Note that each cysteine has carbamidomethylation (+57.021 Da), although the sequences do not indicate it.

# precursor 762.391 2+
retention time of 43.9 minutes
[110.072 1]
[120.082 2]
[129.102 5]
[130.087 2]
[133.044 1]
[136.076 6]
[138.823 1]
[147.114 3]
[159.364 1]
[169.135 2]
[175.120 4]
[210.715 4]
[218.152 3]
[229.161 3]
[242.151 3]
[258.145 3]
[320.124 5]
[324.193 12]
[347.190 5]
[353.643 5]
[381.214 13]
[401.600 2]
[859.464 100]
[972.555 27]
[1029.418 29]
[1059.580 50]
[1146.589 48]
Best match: VDYSSIGGLSEQIR (confidence 90%)
Calculated monoisotopic mass: 1522.7627 Da
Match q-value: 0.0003
Species: Chlamydomonas reinhardtii
Residues the ladder does not order: V1-Y3, G7-I13
Annotation: 136.076 is immonium Y, 175.120 is y(1), 242.151 is int(QI), 258.145 is int(SIG), 859.464 is y(8), 972.555 is y(9), 1059.580 is y(10), 1146.589 is y(11)

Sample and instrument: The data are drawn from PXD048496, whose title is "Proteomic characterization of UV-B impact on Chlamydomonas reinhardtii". Biological source: Chlamydomonas reinhardtii. Sample details: material: cells, membrane-enriched pellet; treatment: control (UV-B blocked); time: 16 h; medium: High Salt Medium. The protease used was trypsin. The experiment used Q Exactive HF as its mass spectrometer.